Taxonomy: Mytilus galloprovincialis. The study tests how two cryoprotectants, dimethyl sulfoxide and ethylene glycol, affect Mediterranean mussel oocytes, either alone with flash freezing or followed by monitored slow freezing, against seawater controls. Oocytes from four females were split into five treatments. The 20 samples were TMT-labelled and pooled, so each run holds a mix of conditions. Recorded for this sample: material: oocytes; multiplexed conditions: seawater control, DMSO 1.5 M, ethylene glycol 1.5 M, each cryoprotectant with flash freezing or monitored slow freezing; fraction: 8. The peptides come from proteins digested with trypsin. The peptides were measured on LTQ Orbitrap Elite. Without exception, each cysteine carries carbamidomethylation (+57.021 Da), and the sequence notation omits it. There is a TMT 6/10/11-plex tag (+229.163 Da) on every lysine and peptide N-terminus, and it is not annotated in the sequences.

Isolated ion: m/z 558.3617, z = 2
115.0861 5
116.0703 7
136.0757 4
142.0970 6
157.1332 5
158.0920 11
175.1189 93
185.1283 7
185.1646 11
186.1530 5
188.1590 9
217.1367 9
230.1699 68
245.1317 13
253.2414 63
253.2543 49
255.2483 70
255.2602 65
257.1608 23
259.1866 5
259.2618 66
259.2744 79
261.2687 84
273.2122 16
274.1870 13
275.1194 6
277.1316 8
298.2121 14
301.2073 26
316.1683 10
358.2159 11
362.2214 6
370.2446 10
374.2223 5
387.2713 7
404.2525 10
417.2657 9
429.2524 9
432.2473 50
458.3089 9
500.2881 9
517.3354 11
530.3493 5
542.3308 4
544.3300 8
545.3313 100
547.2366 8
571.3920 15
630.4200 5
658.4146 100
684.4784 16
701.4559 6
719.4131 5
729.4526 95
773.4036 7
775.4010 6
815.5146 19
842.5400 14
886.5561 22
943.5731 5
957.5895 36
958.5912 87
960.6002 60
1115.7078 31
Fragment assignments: 175.1189 [y1 +R], 274.1870 [y2 +V], 387.2713 [y3 +L], 458.3089 [y4 +A], 571.3920 [y5 +L], 684.4784 [y6 +L], 815.5146 [y7 +M], 301.2073 [b1 +A], 432.2473 [b2 +M], 545.3313 [b3 +L], 658.4146 [b4 +L], 729.4526 [b5 +A], 842.5400 [b6 +L], 158.0920 [y1-NH3], 257.1608 [y2-NH3], 370.2446 [y3-NH3], 273.2122 [a1], 404.2525 [a2], 517.3354 [a3], 630.4200 [a4], 701.4559 [a5], 298.2121 [internal-LLA], 358.2159 [internal-MLL], 429.2524 [internal-MLLA], 230.1699 [tag ion]
Proposed sequence: AMLLALVR
How sure: high, 99%
Could also be: none
Chemical formula: C48[13C]4H95N12[15N]O11S | Mass error: -1.0 ppm | Protein match: Large ribosomal subunit protein bL28m (MGAL_10B057549, A0A8B6EM94) | Protein's organism: Mytilus galloprovincialis | Observed mass: 1114.709 Da | Order not shown by the fragments: none